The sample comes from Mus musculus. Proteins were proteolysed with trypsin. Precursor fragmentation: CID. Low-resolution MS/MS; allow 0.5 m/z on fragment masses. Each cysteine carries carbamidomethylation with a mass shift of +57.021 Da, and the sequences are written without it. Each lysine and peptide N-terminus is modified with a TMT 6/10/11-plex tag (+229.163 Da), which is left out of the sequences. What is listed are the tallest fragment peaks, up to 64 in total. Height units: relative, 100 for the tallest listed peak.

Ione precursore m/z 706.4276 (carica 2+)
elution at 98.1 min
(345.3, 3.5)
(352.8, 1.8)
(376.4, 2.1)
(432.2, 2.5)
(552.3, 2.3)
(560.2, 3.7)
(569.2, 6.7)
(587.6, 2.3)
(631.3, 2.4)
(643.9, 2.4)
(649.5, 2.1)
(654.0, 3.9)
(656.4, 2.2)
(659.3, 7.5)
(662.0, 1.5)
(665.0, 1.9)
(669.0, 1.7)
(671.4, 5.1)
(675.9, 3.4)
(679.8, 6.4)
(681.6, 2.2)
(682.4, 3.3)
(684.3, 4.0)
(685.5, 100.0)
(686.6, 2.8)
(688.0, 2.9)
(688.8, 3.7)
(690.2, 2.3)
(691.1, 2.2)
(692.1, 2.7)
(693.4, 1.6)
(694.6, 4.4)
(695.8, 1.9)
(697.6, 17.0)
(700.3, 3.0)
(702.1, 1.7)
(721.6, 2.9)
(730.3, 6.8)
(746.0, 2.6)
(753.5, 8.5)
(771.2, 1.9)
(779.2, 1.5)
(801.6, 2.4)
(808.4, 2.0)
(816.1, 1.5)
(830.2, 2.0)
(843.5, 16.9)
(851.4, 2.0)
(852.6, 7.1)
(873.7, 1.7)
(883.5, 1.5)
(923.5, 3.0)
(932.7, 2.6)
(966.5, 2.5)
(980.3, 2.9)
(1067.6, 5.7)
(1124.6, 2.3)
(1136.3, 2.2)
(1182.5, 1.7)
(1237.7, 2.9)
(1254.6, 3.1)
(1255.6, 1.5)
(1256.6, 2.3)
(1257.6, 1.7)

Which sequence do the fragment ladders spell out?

The neutral mass of the precursor (m/z 706.4276, 2+) is 1410.841 Da.

y series (read from the C-terminus; start 19.018, water plus a proton):
y? 682.4: +663.4 = an unassigned stretch
y? 753.5: +71.1 = A
y? 852.6: +99.1 = V
y? 966.5: +113.9 = N
y? 1067.6: +101.1 = T
MH+ exceeds the last y ion by 344.2, corresponding to D with the terminal +229.16

b series, reading in from the N-terminus, initial value a proton (1.007):
b1 345.3: +344.3 = D with the terminal +229.16
b3 560.2: +214.9 = a gap (could be N + T, or Q + S, in either order)
b4 659.3: +99.1 = V
b5 730.3: +71.0 = A
b6 843.5: +113.2 = L/I
b? 1124.6: +281.1 = an unassigned stretch
b? 1237.7: +113.1 = L/I
The last b ion falls 156.1 short of MH+ minus water, which corresponds to R

These singly charged ions give only part of the sequence: DTNVAL<281.1>LR. Mass does not tell L from I, so L stands for either.

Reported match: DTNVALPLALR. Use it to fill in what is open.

281.1: PLA, 281.174 by calculation
The peptide's calculated mass is 1410.840 Da.

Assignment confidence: 99%
Fragment matches:
345.3  b1
552.3  y5-NH3
560.2  b3
631.3  a4
659.3  b4
682.4  y6
697.6  precursor-H2O 2+
730.3  b5
753.5  y7
843.5  b6
852.6  y8
923.5  b7-NH3
966.5  y9
1067.6  y10
1124.6  b9
1237.7  b10